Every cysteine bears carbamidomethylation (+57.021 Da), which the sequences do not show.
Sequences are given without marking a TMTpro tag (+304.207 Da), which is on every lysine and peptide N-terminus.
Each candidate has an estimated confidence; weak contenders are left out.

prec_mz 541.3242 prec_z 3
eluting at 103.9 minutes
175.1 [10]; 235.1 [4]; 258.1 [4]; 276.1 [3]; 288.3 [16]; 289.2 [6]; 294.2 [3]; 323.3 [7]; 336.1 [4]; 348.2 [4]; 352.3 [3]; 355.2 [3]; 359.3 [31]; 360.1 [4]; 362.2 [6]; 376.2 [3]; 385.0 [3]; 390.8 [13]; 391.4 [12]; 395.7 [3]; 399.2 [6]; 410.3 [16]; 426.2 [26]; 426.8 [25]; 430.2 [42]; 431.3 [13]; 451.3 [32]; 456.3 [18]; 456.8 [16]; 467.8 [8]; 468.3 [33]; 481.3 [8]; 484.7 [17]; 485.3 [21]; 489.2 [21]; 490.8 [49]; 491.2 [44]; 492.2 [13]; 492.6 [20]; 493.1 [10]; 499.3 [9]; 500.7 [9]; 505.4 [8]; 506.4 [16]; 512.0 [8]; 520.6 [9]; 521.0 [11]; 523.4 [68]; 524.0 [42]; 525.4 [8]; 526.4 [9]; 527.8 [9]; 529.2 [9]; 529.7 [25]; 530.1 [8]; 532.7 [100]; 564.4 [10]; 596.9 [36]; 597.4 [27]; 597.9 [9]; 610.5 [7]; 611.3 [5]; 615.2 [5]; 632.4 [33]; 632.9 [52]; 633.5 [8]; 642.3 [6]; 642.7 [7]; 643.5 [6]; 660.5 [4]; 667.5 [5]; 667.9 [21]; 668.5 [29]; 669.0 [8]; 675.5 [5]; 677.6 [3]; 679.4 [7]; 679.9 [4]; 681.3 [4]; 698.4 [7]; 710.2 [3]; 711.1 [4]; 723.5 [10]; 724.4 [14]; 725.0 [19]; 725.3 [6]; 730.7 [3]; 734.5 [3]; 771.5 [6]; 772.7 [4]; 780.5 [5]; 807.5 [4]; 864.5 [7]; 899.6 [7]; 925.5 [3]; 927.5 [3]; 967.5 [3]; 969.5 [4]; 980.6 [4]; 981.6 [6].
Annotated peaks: 175.1 (y1 +R) | 288.3 (y2 +L) | 359.3 (y3 +A) | 430.2 (y4 +A) | 642.3 (y6 +VL) | 771.5 (y7 +E) | 899.6 (y9 +GA) | 376.2 (b1 +A) | 610.5 (b3 +AY) | 723.5 (b4 +I) | 780.5 (b5 +G) | 426.2 (b6++ +A) | 980.6 (b7 +E) | 490.8 (b7++) | 596.9 (b9++ +VL) | 632.4 (b10++ +A) | 667.9 (b11++ +A) | 724.4 (b12++ +L) | 526.4 (y5-NH3) | 348.2 (a1) | 360.1 (y3 isotope) | 431.3 (y4 isotope)
Peptide: AAYIGAEVLAALR
Conf.: high, 90%
Modifications: only the fixed ones
Mass error: -1.0 ppm
Matched intensity: 26%
Bonds covered: 10 of 12
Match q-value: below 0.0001
Protein match: non-specific serine/threonine protein kinase (KY5_1593, A0A291Q4G6)
Protein positions: 120-132
Measured neutral mass: 1620.951 Da

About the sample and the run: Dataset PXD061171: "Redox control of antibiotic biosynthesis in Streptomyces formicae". The sample was taken from Streptomyces formicae. Sample details: material: whole-cell biomass; medium: SFM agar; time: 5 days growth. Proteins were digested with trypsin. Fragmentation: CID; instrument: Orbitrap Eclipse. Low-resolution MS/MS; allow 0.5 m/z on fragment masses.